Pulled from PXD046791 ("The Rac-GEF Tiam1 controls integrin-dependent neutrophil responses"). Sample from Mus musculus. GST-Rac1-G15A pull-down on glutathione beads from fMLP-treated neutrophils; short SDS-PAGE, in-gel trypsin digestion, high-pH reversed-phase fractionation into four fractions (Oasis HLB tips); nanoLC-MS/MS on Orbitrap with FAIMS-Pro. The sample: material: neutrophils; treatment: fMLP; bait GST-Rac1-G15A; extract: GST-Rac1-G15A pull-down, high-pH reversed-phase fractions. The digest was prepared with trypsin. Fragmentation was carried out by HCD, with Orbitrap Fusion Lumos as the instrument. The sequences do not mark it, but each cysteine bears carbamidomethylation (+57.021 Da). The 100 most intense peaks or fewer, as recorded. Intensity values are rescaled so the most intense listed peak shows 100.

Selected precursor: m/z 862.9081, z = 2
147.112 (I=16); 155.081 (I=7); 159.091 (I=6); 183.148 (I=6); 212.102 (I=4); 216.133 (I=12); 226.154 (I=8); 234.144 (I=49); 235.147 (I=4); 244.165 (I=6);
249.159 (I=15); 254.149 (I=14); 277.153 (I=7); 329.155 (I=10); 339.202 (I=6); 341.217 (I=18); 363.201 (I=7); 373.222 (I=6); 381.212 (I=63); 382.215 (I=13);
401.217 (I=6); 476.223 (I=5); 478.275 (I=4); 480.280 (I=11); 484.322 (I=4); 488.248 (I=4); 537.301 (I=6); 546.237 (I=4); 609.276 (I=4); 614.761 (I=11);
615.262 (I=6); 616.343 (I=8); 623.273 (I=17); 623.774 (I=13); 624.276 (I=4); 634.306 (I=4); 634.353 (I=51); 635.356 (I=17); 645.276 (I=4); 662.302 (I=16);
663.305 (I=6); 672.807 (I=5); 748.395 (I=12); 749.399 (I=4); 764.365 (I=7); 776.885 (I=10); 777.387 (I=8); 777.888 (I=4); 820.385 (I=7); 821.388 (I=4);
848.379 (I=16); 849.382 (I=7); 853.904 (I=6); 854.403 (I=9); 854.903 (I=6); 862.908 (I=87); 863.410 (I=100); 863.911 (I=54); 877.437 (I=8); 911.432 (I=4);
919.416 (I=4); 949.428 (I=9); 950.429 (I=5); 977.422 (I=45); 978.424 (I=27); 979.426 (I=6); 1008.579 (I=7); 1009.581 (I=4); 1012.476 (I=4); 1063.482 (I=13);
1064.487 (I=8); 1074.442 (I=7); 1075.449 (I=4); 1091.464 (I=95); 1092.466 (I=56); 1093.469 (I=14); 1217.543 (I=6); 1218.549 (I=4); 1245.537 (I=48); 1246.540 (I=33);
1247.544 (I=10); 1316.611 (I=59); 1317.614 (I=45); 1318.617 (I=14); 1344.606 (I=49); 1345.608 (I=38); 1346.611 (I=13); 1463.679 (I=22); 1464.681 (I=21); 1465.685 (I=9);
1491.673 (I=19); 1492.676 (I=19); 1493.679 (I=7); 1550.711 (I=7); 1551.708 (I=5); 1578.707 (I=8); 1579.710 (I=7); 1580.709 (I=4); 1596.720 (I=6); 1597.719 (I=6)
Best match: GDRFWWENPGVFSK
Confidence in the match: 99%
Modified residues: none
Elemental formula: C82H109N21O21
Mass error: -5.2 ppm
Matched intensity: 91%
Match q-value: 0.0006
Protein: Myeloperoxidase (Mpo, P11247)
Organism: Mus musculus
Stretches of unproven order: G1-D2
Ions assigned: 147.11 = y1, 234.14 = y2, 381.21 = y3, 480.28 = y4, 537.30 = y5, 634.35 = y6, 748.40 = y7, 877.44 = y8, 776.89 = y12²⁺, 329.16 = b3, 476.22 = b4, 662.30 = b5, 848.38 = b6, 977.42 = b7, 1091.46 = b8, 546.24 = b8²⁺, 1245.54 = b10, 623.27 = b10²⁺, 1344.61 = b11, 672.81 = b11²⁺, 1491.67 = b12, 1578.71 = b13, 216.13 = y2-H2O, 363.20 = y3-H2O, 616.34 = y6-H2O, 645.28 = b5-NH3, 1074.44 = b8-NH3, 614.76 = b10-NH3²⁺, 634.31 = a5, 820.39 = a6, 949.43 = a7, 1217.54 = a10, 1316.61 = a11, 1463.68 = a12, 1550.71 = a13, 853.90 = parent-H2O²⁺, 854.40 = parent-NH3²⁺, 862.91 = parent²⁺, 155.08 = int. PG, 212.10 = int. NP, 254.15 = int. PGV, 401.22 = int. PGVF, 488.25 = int. PGVFS, 159.09 = immonium W, 235.15 = y2 13C, 382.22 = y3 13C, 615.26 = b10-NH3²⁺ 13C, 623.77 = b10²⁺ 13C, 624.28 = b10²⁺ 13C2, 635.36 = y6 13C, 663.31 = b5 13C, 749.40 = y7 13C, 777.39 = y12²⁺ 13C, 777.89 = y12²⁺ 13C2, 821.39 = a6 13C, 849.38 = b6 13C, 854.90 = parent-NH3²⁺ 13C, 863.41 = parent²⁺ 13C, 863.91 = parent²⁺ 13C2, 950.43 = a7 13C, 978.42 = b7 13C, 979.43 = b7 13C2, 1075.45 = b8-NH3 13C, 1092.47 = b8 13C, 1093.47 = b8 13C2, 1218.55 = a10 13C, 1246.54 = b10 13C, 1247.54 = b10 13C2, 1317.61 = a11 13C, 1318.62 = a11 13C2, 1345.61 = b11 13C, 1346.61 = b11 13C2, 1464.68 = a12 13C, 1465.69 = a12 13C2, 1492.68 = b12 13C, 1493.68 = b12 13C2, 1551.71 = a13 13C, 1579.71 = b13 13C, 1580.71 = b13 13C2